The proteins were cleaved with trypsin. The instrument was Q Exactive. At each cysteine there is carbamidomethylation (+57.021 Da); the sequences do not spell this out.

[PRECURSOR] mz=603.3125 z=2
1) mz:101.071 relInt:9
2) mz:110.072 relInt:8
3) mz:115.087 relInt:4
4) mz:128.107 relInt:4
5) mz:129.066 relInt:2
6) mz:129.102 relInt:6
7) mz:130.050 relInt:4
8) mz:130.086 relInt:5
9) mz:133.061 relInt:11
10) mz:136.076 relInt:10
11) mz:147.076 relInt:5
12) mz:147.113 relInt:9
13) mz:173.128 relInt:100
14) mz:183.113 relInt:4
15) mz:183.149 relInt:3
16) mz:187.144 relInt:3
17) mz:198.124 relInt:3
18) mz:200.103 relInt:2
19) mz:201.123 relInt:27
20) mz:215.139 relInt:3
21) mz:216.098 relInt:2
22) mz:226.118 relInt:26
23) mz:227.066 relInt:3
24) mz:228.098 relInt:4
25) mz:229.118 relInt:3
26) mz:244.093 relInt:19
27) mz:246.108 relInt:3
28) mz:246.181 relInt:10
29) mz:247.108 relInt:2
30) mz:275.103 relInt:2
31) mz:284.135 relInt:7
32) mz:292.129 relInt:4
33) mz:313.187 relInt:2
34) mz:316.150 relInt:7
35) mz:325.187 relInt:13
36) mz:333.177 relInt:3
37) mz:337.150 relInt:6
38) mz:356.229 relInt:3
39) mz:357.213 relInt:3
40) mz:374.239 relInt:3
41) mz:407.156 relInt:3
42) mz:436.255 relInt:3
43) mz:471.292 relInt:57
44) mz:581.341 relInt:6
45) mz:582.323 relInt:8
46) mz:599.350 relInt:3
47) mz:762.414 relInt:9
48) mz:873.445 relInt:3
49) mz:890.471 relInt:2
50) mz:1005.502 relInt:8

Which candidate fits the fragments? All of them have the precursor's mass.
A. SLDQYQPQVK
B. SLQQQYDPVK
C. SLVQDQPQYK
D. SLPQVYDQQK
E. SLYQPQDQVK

A
Compare the matched b and y ions: 10 for A, 4 for B, 3 for C, 3 for D and 5 for E.

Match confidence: 0.99
Fragment matches: 101.071 -> immonium Q, 129.102 -> y1-H2O+, 130.086 -> y1-NH3+, 136.076 -> immonium Y, 147.113 -> y1+, 173.128 -> a2+, 183.113 -> b2-H2O+, 198.124 -> internal QP-CO, 201.123 -> b2+, 216.098 -> internal DQ-CO, 226.118 -> internal QP, 229.118 -> internal LD, 244.093 -> internal DQ, 246.181 -> y2+, 292.129 -> internal QY, 316.150 -> b3+, 325.187 -> internal PQV, 356.229 -> y3-H2O+, 357.213 -> y3-NH3+, 374.239 -> y3+, 407.156 -> internal DQY, 471.292 -> y4+, 582.323 -> y5-NH3+, 599.350 -> y5+, 762.414 -> y6+, 873.445 -> y7-NH3+, 890.471 -> y7+, 1005.502 -> y8+